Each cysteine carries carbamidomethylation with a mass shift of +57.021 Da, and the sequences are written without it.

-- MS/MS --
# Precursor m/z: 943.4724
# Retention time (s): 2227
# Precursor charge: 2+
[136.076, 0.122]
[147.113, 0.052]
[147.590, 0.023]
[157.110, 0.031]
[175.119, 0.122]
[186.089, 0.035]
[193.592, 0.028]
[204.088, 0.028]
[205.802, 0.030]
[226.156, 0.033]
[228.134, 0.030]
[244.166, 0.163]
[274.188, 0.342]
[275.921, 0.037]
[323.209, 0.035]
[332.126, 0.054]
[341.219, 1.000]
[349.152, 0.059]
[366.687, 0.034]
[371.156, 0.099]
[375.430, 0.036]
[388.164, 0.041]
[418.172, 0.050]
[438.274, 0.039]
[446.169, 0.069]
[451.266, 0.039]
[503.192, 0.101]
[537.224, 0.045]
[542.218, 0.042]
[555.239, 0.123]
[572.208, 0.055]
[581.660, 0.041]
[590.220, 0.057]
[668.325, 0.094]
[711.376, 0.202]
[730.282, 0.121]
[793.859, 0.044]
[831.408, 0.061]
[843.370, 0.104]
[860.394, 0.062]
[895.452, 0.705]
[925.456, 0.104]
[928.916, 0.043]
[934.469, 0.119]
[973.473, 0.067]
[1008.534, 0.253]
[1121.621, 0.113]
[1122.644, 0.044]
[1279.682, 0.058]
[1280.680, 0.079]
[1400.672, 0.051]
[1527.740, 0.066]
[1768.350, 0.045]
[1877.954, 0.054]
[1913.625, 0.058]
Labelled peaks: 147.11 = y(1) +K, 244.17 = y(2) +P, 341.22 = y(3) +P, 711.38 = y(7), 895.45 = y(9) +PS, 1008.53 = y(10) +I, 1121.62 = y(11) +I, 1279.68 = y(13) +GT, 186.09 = b(2) +QG, 349.15 = b(3) +Y, 226.16 = y(2)-H2O, 323.21 = y(3)-H2O, 332.13 = b(3)-NH3, 388.16 = b(4)-H2O, 446.17 = b(5)-NH3, 503.19 = b(6)-NH3, 590.22 = b(7)-NH3, 860.39 = b(10)-H2O, 973.47 = b(11)-H2O, 934.47 = parent-H2O²⁺, 371.16 = int PASD, 555.24 = int PSPASD, 136.08 = imm Y, 1280.68 = y(13) 13C
Candidate sequences:
- QGYGGGSGTIIPSPASDPPK	99%
Modified residues: none; Formula: C82H128N22O29; Error: +4.5 ppm; Cleavages seen: 10 of 19; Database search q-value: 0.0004

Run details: Cleaved with trypsin. Note that fragmentation was by HCD.